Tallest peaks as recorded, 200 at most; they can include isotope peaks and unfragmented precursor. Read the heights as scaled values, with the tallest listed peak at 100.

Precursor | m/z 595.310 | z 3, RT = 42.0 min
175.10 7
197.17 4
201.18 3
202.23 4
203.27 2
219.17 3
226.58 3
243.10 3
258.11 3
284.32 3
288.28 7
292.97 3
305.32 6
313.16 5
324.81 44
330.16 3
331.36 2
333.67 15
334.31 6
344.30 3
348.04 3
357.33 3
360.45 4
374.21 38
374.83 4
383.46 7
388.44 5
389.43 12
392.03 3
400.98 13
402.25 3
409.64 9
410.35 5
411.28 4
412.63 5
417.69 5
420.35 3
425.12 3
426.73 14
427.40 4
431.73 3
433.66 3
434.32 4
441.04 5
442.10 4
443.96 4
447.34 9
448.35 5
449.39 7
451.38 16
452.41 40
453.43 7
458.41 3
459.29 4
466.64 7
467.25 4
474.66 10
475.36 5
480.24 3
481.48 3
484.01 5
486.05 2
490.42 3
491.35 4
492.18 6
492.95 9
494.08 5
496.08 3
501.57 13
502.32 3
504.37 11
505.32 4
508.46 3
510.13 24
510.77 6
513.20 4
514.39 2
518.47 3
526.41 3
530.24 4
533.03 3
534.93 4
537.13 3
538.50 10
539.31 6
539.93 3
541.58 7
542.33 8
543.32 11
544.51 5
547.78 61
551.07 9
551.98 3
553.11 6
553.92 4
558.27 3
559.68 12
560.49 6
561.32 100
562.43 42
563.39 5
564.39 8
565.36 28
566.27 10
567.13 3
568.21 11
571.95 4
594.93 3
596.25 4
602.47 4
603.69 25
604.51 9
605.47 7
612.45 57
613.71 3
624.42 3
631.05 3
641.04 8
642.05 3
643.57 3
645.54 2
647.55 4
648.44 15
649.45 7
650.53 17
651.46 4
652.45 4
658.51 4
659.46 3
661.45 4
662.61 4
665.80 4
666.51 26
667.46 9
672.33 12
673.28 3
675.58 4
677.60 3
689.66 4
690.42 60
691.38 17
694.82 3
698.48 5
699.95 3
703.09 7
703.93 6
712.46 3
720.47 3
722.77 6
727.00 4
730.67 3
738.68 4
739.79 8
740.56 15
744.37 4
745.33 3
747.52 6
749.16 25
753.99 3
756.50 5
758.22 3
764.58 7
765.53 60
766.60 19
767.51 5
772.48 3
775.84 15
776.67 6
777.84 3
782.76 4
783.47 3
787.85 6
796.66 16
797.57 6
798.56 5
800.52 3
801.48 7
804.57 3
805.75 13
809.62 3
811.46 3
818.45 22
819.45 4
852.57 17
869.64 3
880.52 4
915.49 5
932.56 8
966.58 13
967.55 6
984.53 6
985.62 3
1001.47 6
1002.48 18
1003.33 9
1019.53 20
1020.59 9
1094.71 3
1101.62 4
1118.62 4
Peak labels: 288.28 = y(2); 389.43 = y(3); 504.37 = y(4); 561.32 = y(5); 690.42 = y(6); 818.45 = y(7); 409.64 = y(7)++; 932.56 = y(8); 1019.53 = y(9); 1118.62 = y(10); 452.41 = b(1); 565.36 = b(2); 666.51 = b(3); 765.53 = b(4); 852.57 = b(5); 966.58 = b(6); 1094.71 = b(7); 547.78 = b(7)++; 612.45 = b(8)++; 749.16 = b(11)++; 805.75 = b(12)++; 543.32 = y(5)-H2O; 1002.48 = y(9)-NH3; 648.44 = b(3)-H2O; 796.66 = b(12)-H2O++; 453.43 = b(1) isotope; 505.32 = y(4) isotope; 544.51 = y(5)-H2O isotope; 562.43 = y(5) isotope; 566.27 = b(2) isotope; 649.45 = b(3)-H2O isotope; 667.46 = b(3) isotope; 691.38 = y(6) isotope; 766.60 = b(4) isotope; 819.45 = y(7) isotope; 967.55 = b(6) isotope; 1003.33 = y(9)-NH3 isotope; 1020.59 = y(9) isotope
Candidate: [+304.2054]-M[+15.9949]ITVSNQEGDTIR (prob. 99%)
Molecular formula: C66[13C]7H126N21[15N]O27S | Matched intensity: 47% | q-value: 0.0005 | Neutral mass: 1782.908 Da

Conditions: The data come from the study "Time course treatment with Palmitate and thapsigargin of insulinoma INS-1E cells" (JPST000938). The sample derives from Rattus rattus. Conditions of this sample: material: INS-1E insulinoma cells; strain: INS-1E. The protease here was trypsin. Instrument = LTQ Orbitrap Velos; fragmentation = CID. Fragments were measured at unit resolution, so match them within 0.5 m/z.